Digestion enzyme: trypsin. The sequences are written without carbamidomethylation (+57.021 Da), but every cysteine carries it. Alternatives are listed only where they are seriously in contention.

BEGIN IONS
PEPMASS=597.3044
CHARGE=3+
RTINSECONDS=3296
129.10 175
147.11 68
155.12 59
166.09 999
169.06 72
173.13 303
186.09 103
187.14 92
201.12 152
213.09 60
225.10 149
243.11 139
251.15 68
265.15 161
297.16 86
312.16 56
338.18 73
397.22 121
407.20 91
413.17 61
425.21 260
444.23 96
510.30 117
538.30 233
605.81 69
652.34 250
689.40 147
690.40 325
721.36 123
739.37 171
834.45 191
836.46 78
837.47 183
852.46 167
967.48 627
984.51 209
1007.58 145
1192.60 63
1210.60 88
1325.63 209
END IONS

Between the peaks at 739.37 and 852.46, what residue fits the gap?
The residue matching the gap of 113.09 is leucine or isoleucine (L/I), residue mass 113.08.

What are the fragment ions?
mz,ion
166.09,y1
967.48,b9
173.13,a2
425.21,b4
652.34,b6
538.30,b5
1325.63,b12
834.45,b8-H2O
739.37,b7
852.46,b8
265.15,y2
201.12,b2
225.10,int SH
721.36,b7-H2O
397.22,a4
510.30,a5
407.20,b4-H2O
1210.60,b11
338.18,int LSH
605.81,b11^2+
251.15,int HL
1192.60,b11-H2O

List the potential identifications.
SLSHLNSLDKDDSIVF - almost certain